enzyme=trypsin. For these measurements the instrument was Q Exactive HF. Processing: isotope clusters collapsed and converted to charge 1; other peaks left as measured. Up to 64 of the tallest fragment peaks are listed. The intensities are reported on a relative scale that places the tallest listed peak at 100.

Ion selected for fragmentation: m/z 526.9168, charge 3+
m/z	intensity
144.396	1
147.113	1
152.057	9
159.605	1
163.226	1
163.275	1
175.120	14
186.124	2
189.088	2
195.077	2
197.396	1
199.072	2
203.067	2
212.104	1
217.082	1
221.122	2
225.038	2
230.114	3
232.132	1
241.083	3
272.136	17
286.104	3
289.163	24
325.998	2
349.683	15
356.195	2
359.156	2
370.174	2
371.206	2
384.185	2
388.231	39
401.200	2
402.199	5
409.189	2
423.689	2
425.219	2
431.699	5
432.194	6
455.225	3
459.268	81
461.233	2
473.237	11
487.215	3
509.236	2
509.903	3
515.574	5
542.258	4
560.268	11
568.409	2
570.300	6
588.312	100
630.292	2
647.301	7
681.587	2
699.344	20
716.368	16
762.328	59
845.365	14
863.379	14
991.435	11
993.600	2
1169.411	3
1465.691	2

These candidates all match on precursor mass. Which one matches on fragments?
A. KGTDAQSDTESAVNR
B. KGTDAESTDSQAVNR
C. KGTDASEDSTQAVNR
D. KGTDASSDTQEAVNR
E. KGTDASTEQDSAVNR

(D)
Compare the matched b and y ions: 7 for A, 7 for B, 8 for C, 15 for D and 8 for E.

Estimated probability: 99%
Fragment ions:
175.120,y1
186.124,b2
189.088,TD-CO internal
199.072,TD-H2O internal
203.067,SD internal
212.104,TQ-H2O internal
217.082,TD internal
230.114,TQ internal
272.136,y2-NH3
289.163,y2
349.683,y6-H2O 2+
359.156,TQE internal
371.206,y3-NH3
384.185,b4-H2O
388.231,y3
402.199,b4
432.194,b9 2+
455.225,b5-H2O
459.268,y4
473.237,b5
487.215,b10-H2O 2+
542.258,b6-H2O
560.268,b6
570.300,y5-H2O
588.312,y5
647.301,b7
699.344,y6-NH3
716.368,y6
762.328,b8
845.365,b9-H2O
863.379,b9
991.435,b10